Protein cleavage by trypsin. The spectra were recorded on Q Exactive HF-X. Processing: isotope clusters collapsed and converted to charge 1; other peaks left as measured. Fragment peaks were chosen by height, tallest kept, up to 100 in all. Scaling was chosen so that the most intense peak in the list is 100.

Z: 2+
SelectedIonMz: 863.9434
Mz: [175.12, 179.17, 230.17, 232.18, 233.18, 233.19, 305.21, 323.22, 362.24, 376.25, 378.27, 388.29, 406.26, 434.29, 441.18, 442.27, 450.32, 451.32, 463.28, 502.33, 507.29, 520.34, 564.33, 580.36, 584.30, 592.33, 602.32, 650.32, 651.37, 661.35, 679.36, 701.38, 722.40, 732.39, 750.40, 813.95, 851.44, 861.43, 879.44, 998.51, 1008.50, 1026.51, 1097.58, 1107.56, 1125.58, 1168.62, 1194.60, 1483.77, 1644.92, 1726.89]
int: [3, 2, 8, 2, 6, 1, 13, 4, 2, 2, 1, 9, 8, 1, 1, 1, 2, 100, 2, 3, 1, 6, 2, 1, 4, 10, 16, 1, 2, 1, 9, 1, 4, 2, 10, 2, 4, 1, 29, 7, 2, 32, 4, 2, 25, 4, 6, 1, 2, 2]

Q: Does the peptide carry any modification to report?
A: Yes. Mods: a TMTpro tag on the N-terminus, trioxidation on C9 and a TMTpro tag on K10.

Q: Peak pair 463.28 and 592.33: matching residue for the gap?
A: The step is 129.05; glutamate (E) has residue mass 129.04 and matches it.

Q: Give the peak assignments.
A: {"305.21": "whole tag", "378.27": "a1", "406.26": "b1", "434.29": "y1-NH3", "451.32": "y1", "463.28": "b2", "564.33": "a3", "584.30": "y2-H2O", "592.33": "b3", "602.32": "y2", "651.37": "a4", "661.35": "b4-H2O", "679.36": "b4", "701.38": "y3", "722.40": "a5", "732.39": "b5-H2O", "750.40": "b5", "851.44": "a6", "861.43": "b6-H2O", "879.44": "b6", "998.51": "a7", "1008.50": "b7-H2O", "1026.51": "b7", "1097.58": "a8", "1107.56": "b8-H2O", "1125.58": "b8", "1726.89": "prec"}

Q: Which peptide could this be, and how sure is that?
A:
#1 (+304.21)-TGESAEFVC(+47.98)K(+304.21) | probable, 90%